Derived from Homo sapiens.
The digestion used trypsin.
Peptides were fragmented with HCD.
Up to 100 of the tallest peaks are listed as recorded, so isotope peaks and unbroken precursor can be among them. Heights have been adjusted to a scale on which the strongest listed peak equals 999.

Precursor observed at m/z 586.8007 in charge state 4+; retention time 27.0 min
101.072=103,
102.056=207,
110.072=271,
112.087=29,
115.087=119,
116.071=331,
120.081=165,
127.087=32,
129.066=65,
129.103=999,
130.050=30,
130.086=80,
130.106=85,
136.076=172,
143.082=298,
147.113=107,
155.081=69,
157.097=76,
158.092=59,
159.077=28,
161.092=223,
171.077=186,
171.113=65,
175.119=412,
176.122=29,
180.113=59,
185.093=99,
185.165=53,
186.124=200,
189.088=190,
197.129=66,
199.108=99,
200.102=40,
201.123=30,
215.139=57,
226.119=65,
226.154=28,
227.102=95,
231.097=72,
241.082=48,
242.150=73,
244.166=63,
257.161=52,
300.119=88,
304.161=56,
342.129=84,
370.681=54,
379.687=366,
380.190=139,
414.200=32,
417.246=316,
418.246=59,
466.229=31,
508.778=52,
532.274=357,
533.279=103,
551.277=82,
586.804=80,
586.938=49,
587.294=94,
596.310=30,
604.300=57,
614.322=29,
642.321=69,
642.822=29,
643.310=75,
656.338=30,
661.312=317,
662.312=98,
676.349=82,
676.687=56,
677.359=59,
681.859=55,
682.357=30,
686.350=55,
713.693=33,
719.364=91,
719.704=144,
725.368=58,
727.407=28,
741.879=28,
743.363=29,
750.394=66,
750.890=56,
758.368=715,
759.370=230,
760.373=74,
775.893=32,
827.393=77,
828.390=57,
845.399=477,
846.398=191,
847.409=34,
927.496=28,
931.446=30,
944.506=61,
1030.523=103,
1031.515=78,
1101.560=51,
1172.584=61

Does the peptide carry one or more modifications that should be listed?
No, none to report.

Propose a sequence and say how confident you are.
STEEARKELQAAGKSPEDLER
Probability correct: 0.99

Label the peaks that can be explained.
y6 758.368, y7 845.399, y1 175.119, y6²⁺ 379.687, y4 532.274, y5 661.312, y3 417.246, AA internal 143.082, y6 M+1 759.370, a2 161.092, immonium E 102.056, GK internal 186.124, y7 M+1 846.398, b2 189.088, b2-H2O 171.077, y19³⁺ M+1 719.704, y6²⁺ M+1 380.190, AA-CO internal 115.087, y9 1030.523, y4 M+1 533.279, immonium Q 101.072, SP internal 185.093, PE-CO internal 199.108, y5 M+1 662.312, PE internal 227.102, y19³⁺ 719.364, b3-H2O 300.119, PED internal 342.129, y18³⁺ 676.349, y10²⁺ 551.277, y7-H2O 827.393, SP-CO internal 157.097, b18³⁺ 643.310, y6 M+2 760.373, LQ internal 242.150, TE internal 231.097, y12-NH3²⁺ 642.321, b14²⁺ 750.394, AG internal 129.066, b10 1172.584, y3 M+1 418.246, y1-NH3 158.092, y7-H2O M+1 828.390, y2 304.161, b14²⁺ M+1 750.890, y18³⁺ M+1 676.687, b13²⁺ 686.350, y6-H2O²⁺ 370.681, AGK internal 257.161, y10 1101.560, QA internal 200.102, y7 M+2 847.409, y7-H2O²⁺ 414.200, b8²⁺ 466.229, b8 931.446, y1 M+1 176.122, immonium R-NH3 112.087, y12-NH3²⁺ M+1 642.822, b14-NH3²⁺ 741.879

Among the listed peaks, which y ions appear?
y1, y2, y3, y4, y5, y6, y7, y9, y10, y18 and y19.

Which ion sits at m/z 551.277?
The ion y10²⁺ accounts for m/z 551.277: the last 10 residues (AGKSPEDLER), charge 2+.

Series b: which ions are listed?
b2, b8, b10, b13, b14 and b18.

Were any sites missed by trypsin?
The enzyme failed to cut after R6, K7 and K14, giving a count of 3.